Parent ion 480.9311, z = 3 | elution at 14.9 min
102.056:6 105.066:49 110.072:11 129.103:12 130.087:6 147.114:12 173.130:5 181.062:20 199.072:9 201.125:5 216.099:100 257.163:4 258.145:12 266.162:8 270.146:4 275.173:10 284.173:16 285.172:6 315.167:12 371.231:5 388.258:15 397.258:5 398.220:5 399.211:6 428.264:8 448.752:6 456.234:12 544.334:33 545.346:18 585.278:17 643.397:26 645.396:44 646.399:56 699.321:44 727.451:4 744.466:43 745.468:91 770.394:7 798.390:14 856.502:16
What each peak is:
  147.114 y(1)
  284.173 y(2)
  397.258 y(3)
  643.397 y(5)
  856.502 y(7)
  285.172 b(2)
  399.211 b(3)
  456.234 b(4)
  585.278 b(5)
  699.321 b(6)
  798.390 b(7)
  129.103 y(1)-H2O
  130.087 y(1)-NH3
  266.162 y(2)-H2O
  770.394 a(7)
  398.220 int. FIH
  102.056 imm. E
  110.072 imm. H
First choice: RQNGENVVFIHK (confidence 99%)
PTMs: none
Theoretical neutral mass: 1439.7633 Da
Mass error: +5.6 ppm
Matched intensity: 29%
Cleavages seen: 9 of 11
Protein: ATP-binding protein (C3Y92_14225, A0A4P6HNG9)
Order not shown by the fragments: R1-Q2, V8-F9

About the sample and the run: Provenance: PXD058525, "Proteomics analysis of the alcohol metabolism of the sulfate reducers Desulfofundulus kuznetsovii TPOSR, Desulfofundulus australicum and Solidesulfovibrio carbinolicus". Sample conditions: material: cells; genotype: wild type; treatment: electron donor: methanol; dose: 20 mM; medium: sulfate basal medium with cobalt and vitamin B12; time: mid-exponential phase. Peptides were produced with trypsin as the protease. Precursors were fragmented using HCD; instrument: Orbitrap Exploris 480.